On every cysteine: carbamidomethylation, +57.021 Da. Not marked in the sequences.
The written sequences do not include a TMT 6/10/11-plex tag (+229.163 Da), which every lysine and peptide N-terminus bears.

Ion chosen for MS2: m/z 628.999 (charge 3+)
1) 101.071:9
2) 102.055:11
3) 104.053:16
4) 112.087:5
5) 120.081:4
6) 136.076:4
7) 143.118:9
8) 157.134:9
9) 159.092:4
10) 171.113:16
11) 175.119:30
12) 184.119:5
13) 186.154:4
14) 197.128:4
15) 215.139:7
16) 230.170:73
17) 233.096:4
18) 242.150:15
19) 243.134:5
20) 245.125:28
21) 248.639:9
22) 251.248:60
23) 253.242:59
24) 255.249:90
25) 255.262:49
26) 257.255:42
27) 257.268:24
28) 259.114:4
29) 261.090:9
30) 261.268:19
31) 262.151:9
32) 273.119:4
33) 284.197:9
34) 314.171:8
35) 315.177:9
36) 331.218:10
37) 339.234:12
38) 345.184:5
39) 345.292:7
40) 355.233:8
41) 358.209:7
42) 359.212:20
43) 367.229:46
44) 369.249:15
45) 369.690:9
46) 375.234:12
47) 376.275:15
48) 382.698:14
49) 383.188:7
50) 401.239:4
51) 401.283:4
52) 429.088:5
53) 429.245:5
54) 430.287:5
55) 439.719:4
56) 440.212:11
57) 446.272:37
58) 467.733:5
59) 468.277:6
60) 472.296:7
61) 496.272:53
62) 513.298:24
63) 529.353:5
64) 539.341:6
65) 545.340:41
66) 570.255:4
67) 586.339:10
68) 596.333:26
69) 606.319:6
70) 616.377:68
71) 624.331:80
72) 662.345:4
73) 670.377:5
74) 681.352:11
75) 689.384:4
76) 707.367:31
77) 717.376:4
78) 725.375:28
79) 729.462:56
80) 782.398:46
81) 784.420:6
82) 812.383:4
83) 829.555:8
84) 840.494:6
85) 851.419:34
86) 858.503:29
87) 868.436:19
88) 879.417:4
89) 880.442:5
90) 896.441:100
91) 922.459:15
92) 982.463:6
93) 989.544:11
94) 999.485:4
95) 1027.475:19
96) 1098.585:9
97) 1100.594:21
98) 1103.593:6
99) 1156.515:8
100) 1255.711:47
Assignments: y1 +R = 175.119, y2 +S = 262.151, y3 +L = 375.234, y4 +A = 446.272, y5 +V = 545.340, y6 +A = 616.377, y7 +L = 729.462, y8 +E = 858.503, y9 +M = 989.544, y10 +N = 1103.593, b1 +H = 367.229, b1(2+) = 184.119, b2 +E = 496.272, b2(2+) = 248.639, b3 +Q = 624.331, b4 +T = 725.375, b5 +G = 782.398, b6 +N = 896.441, b7 +M = 1027.475, b8 +E = 1156.515, y2-17 = 245.125, y3-17 = 358.209, y4-17 = 429.245, y8-18 = 840.494, b3-18 = 606.319, b4-18 = 707.367, b5-18(2+) = 382.698, b5-17(2+) = 383.188, b6-17 = 879.417, b6-18(2+) = 439.719, b6-17(2+) = 440.212, b8-17(2+) = 570.255, a1 = 339.234, a2 = 468.277, a3 = 596.333, a7 = 999.485, int(AV-28) = 143.118, int(AV) = 171.113, int(EL-28) = 215.139, int(ME-28) = 233.096, int(AVA) = 242.150, int(EL) = 243.134, int(ME) = 261.090, int(TGN) = 273.119, int(LAV) = 284.197, int(ELA) = 314.171, int(LAVA) = 355.233, immonium Q = 101.071, immonium E = 102.055, immonium M = 104.053, immonium R-17 = 112.087, whole tag = 230.170
Proposed sequence: HEQTGNMELAVALSR
Chance of being right: 0.99
Competing matches: none found
Calculated mass: 1883.9726 Da
Order taken from the database: none

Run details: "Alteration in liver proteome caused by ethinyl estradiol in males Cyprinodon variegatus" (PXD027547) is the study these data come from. Organism of origin: Cyprinodon variegatus. Recorded for this sample: run type: fraction series; material: liver; sex: male; TMT mix: 5 ethinyl estradiol 100 ng/L pools and 5 solvent control (DMSO) pools; time: 7 days exposure. Proteins were digested with trypsin. Analysis was carried out on LTQ Orbitrap Elite.